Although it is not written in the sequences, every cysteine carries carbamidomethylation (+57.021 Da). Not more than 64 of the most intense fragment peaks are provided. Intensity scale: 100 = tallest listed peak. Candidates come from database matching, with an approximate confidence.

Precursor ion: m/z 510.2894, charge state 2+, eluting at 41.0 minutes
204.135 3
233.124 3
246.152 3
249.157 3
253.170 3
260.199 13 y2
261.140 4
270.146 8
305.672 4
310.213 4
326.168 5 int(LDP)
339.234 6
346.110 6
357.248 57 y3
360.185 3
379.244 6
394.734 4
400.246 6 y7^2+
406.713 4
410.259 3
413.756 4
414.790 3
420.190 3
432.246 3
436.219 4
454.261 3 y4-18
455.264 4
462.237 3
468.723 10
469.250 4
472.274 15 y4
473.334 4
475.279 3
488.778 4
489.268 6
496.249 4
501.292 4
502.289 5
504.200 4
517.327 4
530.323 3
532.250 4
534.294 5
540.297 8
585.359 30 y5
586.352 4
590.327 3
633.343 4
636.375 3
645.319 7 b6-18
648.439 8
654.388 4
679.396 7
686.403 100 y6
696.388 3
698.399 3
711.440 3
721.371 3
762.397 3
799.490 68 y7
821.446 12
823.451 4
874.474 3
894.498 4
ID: GYLTLDPLK
Confidence: near certain
Alternative assignments: -
Mods: none
Elemental formula: C48H78N10O14
Monoisotopic mass: 1018.5699 Da
Precursor error: -5.5 ppm
Intensity explained: 57%
Cleavages seen: 6 of 8
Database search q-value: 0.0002
Protein match: M50-like Site-2 protease (CCNA_03492, A0A0H3CBQ8)
Protein positions: 78-86
Protein's organism: Caulobacter vibrioides
Neutral mass: 1018.564 Da

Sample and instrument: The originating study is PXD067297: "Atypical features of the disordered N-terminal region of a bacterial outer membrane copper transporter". Taxon: Caulobacter vibrioides NA1000. Sample details: strain: NA1000; medium: PYE. Enzymatic digestion was performed using trypsin. The mass spectrometer used for acquisition was timsTOF Pro.